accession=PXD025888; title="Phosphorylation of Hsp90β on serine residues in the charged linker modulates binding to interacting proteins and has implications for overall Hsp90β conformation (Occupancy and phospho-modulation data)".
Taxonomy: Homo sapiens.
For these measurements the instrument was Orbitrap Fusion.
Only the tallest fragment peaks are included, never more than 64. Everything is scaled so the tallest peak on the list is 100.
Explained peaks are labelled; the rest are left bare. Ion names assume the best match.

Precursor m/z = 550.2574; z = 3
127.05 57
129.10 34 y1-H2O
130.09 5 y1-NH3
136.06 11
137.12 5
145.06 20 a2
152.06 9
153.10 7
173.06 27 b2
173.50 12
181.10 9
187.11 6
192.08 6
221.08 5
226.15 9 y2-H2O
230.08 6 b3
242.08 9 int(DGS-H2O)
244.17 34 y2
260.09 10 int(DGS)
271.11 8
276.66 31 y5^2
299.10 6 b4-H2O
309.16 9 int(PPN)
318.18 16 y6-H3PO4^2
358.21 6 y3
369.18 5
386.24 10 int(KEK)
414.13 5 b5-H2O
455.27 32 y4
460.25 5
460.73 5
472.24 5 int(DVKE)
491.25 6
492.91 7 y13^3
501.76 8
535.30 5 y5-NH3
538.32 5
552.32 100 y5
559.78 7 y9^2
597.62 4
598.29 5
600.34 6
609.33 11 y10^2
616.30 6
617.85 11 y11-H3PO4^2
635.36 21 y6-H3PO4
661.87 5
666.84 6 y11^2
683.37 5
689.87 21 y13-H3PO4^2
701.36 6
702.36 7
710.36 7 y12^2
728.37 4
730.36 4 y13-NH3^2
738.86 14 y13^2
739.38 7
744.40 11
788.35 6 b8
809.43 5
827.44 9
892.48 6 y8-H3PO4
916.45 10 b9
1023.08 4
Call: GDGSDVKEKT(+79.97)PPNPK
Estimated confidence: 99%
Mods: phosphorylation on T10; Formula: C66H110N19O28P; Source protein: P antigen family member 4 (PAGE4, O60829); Residues: 76-90; Taxon: Homo sapiens; Order not fixed by the main ion series: G1-D2, K7-E8, P14-K15